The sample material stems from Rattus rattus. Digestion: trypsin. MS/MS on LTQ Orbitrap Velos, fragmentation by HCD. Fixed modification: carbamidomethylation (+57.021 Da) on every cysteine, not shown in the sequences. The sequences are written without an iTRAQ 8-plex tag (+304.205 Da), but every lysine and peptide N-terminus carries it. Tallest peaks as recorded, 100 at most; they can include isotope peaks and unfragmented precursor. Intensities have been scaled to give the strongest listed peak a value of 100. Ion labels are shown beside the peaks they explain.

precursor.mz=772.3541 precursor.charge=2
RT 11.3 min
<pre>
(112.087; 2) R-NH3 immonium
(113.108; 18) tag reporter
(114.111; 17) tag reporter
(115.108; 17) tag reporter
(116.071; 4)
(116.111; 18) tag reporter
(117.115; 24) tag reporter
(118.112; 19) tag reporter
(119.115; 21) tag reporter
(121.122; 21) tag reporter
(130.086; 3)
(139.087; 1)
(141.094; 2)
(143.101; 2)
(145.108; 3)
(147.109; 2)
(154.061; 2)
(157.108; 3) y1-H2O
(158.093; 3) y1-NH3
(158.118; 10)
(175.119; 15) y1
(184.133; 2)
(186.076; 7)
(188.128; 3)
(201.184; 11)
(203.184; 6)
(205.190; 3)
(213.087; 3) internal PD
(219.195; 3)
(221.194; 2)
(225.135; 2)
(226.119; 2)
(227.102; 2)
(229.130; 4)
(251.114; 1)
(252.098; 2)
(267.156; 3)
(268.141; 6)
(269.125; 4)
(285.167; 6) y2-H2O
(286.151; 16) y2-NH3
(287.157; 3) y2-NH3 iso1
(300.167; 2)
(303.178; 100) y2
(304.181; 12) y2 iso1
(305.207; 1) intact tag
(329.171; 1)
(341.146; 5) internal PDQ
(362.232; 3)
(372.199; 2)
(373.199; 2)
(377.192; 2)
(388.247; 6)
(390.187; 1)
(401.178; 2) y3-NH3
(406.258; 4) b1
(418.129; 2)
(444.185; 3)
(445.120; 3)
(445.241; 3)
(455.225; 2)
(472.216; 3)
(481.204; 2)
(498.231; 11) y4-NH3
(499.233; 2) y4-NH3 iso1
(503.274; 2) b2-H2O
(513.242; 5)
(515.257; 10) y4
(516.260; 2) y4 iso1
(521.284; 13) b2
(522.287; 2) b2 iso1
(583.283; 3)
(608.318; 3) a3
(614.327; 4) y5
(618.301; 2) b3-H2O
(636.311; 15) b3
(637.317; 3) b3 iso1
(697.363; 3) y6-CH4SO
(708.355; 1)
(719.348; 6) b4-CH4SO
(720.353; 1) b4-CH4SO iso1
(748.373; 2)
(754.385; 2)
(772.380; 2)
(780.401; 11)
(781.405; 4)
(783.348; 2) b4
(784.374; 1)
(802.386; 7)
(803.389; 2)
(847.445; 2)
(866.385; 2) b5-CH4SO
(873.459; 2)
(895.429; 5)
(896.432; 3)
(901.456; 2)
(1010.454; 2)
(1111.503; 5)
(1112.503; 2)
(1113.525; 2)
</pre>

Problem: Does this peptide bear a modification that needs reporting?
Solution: Yes, modified as follows: oxidation on M4 and oxidation on M5.

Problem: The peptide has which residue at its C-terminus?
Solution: Arginine (R)

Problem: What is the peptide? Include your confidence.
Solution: TDDM[+15.9949]M[+15.9949]VPDQR
Confidence: almost certain, 99%
Other contenders: none in contention

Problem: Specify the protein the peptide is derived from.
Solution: AT-rich interaction domain 1B (Arid1b, A0ABK0M6J6, Rattus norvegicus), residues 1612 to 1621 (other genes whose proteins hold it: 2).

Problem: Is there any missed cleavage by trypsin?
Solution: None were missed.

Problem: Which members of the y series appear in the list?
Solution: y1, y2, y4 and y5.